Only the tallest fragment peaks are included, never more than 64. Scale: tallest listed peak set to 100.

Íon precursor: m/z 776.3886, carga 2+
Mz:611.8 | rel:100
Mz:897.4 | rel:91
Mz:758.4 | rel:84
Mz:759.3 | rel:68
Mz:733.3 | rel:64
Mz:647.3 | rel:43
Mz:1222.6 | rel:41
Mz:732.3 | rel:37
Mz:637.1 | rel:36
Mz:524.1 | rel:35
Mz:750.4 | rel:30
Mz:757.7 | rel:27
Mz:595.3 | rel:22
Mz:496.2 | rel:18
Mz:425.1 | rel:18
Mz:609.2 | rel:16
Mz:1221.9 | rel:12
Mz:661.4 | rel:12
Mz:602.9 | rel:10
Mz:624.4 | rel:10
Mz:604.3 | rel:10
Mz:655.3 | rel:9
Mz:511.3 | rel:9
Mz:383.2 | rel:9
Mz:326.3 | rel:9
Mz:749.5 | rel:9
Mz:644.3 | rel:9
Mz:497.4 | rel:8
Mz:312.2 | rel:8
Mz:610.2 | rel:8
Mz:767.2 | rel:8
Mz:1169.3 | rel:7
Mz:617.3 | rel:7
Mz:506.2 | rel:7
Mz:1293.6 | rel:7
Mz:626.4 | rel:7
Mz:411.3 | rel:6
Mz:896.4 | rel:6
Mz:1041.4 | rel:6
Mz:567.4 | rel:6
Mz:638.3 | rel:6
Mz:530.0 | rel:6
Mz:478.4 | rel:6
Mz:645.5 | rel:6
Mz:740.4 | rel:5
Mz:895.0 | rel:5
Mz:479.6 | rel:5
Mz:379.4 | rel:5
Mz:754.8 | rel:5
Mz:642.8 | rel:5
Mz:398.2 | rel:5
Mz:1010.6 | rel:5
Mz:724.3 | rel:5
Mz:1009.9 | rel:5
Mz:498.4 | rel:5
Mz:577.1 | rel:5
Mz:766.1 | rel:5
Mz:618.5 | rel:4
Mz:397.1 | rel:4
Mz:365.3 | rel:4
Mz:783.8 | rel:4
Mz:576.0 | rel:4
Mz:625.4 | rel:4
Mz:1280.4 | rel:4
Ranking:
1. EEAPDILC[+57.0215]LQETK[+6.0201] (prob. 99%)
PTMs: carbamidomethylation on C8 and a heavy SILAC label on K13
Theoretical neutral mass: 1550.7594 Da
Precursor mass error: +2.1 ppm
Explained intensity: 40%
Source protein: DNA repair nuclease/redox regulator APEX1 (Apex1, P28352)
Protein positions: 85-97
Species: Mus musculus
Peaks accounted for:
* 383.2 = y3
* 511.3 = y4
* 624.4 = y5
* 897.4 = y7
* 1010.6 = y8
* 1222.6 = y10
* 611.8 = y10++
* 647.3 = y11++
* 655.3 = b6
* 1041.4 = b9
* 602.9 = y10-H2O++
* 312.2 = b3-H2O
* 524.1 = b5-H2O
* 750.4 = b7-H2O
* 740.4 = a7
* 625.4 = y5 M+1

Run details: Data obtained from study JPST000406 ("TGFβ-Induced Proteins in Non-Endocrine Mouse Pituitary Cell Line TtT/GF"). The biological source of the sample is Mus musculus. Recorded for this sample: strain: TtT/GF; material: cultured cells; silac mix: vehicle (light) and SB431542 TGFβ receptor I inhibitor (heavy); fraction: fraction 1. The proteins underwent trypsin digestion. Instrument for these spectra: LTQ Orbitrap. Low-resolution MS/MS; allow 0.5 m/z on fragment masses.